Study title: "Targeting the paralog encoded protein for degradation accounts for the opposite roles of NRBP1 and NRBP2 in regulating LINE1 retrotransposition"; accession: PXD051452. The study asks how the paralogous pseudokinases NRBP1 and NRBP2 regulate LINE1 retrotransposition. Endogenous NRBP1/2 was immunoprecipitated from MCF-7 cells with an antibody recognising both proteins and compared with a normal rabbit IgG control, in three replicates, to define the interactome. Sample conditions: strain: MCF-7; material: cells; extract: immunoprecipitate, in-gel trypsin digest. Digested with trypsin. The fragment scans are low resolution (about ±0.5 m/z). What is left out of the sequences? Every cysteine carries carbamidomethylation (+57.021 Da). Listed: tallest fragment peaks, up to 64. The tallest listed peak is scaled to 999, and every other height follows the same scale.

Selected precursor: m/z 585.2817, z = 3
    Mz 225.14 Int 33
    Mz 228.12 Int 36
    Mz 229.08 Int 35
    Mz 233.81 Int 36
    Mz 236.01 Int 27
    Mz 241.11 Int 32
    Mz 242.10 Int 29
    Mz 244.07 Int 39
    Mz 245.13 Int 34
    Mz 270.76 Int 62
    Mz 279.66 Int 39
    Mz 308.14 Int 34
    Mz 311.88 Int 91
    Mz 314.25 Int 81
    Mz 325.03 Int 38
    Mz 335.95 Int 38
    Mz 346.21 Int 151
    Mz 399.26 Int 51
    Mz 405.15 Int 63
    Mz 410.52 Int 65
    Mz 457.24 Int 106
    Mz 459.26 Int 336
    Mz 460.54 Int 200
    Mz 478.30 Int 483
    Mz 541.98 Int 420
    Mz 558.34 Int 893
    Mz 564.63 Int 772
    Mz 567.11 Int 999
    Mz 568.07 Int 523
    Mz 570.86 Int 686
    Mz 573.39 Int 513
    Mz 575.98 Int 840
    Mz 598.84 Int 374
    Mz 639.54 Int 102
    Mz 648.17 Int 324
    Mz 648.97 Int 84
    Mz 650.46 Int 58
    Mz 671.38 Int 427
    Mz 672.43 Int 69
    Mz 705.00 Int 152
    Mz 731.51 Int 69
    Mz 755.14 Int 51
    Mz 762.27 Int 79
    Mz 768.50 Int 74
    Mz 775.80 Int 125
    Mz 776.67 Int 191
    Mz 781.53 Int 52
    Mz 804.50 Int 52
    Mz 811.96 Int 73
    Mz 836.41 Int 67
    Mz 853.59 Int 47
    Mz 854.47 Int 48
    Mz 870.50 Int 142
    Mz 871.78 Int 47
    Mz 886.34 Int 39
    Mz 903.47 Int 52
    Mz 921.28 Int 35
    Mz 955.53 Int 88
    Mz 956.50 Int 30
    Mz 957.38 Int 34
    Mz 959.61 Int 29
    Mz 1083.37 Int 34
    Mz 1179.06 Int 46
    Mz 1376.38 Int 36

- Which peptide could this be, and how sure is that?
  QGDRSDCTYIVLNGR [99%]

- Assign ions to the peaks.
  279.66 y5++
346.21 y3+
457.24 b4+
459.26 y4+
460.54 b8++
558.34 y5+
598.84 b10++
639.54 b11-H2O++
648.17 b11++
671.38 y6+
672.43 y6+ M+1
705.00 b12++
775.80 y13-H2O++
804.50 y14-H2O++
1083.37 b9+

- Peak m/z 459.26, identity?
  mz=459.26; ion=y4+; description=the last 4 residues (LNGR), charge 1+

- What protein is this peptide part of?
  Patatin-like phospholipase domain-containing protein 6 (PNPLA6, Q8IY17), residues 659 to 673.

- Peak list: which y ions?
  y3, y4, y5 and y6.